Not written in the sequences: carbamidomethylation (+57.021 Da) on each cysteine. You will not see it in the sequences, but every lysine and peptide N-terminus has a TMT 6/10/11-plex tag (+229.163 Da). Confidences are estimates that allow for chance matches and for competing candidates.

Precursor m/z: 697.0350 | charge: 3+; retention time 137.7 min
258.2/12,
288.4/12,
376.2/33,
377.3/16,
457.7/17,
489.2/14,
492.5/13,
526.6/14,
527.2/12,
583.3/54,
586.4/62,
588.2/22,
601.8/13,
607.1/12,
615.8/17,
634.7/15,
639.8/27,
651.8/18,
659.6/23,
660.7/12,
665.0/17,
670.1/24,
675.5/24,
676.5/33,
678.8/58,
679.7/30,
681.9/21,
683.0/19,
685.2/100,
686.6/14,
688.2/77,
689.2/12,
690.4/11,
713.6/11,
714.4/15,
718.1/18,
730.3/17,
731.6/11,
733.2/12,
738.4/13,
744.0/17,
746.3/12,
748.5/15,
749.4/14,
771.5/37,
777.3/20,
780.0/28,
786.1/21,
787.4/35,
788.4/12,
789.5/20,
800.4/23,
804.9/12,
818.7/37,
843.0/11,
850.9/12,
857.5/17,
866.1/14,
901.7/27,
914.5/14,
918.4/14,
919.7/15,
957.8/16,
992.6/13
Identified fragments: 288.4 [y2], 583.3 [b3-H2O], 586.4 [b8++], 588.2 [y10++], 688.2 [y12++], 714.4 [b4], 744.0 [b11++], 771.5 [y7], 800.4 [b12++ or y14-H2O++], 866.1 [y15++ or b13++], 901.7 [b14++], 914.5 [b6], 918.4 [y8]
Sequence: EIEIAEQEM(ox)PALMALR, favoured, 70%; EIEIAEQEMPALM(ox)ALR, outside chance, 20%
Same sequence; the site is what is uncertain.

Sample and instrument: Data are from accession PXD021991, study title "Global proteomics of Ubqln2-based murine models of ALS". The study's record names Homo sapiens and Mus musculus. Sample conditions: material: hippocampus; tmt channels: Ubqln2 knockout and wild type littermates mixed; method: TMT10-plex SPS-MS3, Orbitrap Fusion; fraction: 2. Cleavage enzyme: trypsin. Peptide fragmentation: CID. Fragments were measured at unit resolution, so match them within 0.5 m/z.